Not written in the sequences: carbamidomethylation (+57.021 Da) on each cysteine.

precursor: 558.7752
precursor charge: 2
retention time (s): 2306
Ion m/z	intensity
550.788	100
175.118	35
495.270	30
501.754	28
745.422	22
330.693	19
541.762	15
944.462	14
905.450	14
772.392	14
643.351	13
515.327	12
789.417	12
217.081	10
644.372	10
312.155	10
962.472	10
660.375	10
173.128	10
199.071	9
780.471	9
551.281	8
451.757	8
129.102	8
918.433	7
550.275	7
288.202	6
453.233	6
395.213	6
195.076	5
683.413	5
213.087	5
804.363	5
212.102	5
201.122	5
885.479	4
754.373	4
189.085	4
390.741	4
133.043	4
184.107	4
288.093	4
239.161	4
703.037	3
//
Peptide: NPCTEQVLR 0.99
Modifications: only the fixed ones | Error: -3.1 ppm | Intensity explained: 29% | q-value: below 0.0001 | Stretches of unproven order: Q6-V7
Ions assigned:
- immonium C(cam), 133.043
- y1, 175.118
- a2, 184.107
- b2-NH3, 195.076
- b2, 212.102
- y2, 288.202
- y7++, 453.233
- y8++, 501.754
- y4, 515.327
- y5, 644.372
- y6, 745.422
- y7, 905.450

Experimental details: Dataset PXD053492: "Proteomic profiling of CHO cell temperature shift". Source species: Cricetulus griseus. The sample: strain: CHO-K1 (monoclonal antibody producing); material: cells; medium: SFM-II; treatment: 37 °C (no shift). Digested with trypsin. Precursors were fragmented using HCD; instrument: Orbitrap Eclipse.